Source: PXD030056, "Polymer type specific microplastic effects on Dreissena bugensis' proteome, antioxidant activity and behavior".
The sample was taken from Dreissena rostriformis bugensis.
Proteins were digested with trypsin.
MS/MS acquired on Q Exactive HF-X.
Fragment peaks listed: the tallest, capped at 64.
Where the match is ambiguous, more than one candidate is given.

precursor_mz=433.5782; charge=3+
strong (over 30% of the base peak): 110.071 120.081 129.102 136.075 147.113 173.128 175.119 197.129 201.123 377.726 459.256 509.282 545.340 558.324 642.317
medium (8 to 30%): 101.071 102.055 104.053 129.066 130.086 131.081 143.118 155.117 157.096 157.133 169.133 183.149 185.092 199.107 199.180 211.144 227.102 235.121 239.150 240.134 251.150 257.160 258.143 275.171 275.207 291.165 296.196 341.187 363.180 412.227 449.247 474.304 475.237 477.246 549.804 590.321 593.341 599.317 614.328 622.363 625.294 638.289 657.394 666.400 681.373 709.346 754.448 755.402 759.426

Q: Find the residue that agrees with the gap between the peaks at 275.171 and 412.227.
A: A difference of 137.056 is observed; it matches histidine (H), residue mass 137.059.

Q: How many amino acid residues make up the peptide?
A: Residues: 11.

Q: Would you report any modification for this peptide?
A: No, none to report.

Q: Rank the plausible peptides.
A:
  LSPELHIPHQK (99%)

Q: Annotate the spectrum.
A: 101.071 is imm(Q), 102.055 is imm(E), 110.071 is imm(H), 129.102 is y1-H2O, 130.086 is y1-NH3, 147.113 is y1, 173.128 is a2, 201.123 is b2, 257.160 is y2-H2O, 258.143 is y2-NH3, 275.171 is y2, 363.180 is int(PHQ), 412.227 is y3, 477.246 is int(PELH), 509.282 is y4, 549.804 is y9++, 622.363 is y5, 759.426 is y6
Probably mixed in: IPVVPASGK (2+, m/z 434.27): 211.144 is b2, 291.165 is y3, 459.256 is y5, 558.324 is y6, 657.394 is y7, 754.448 is y8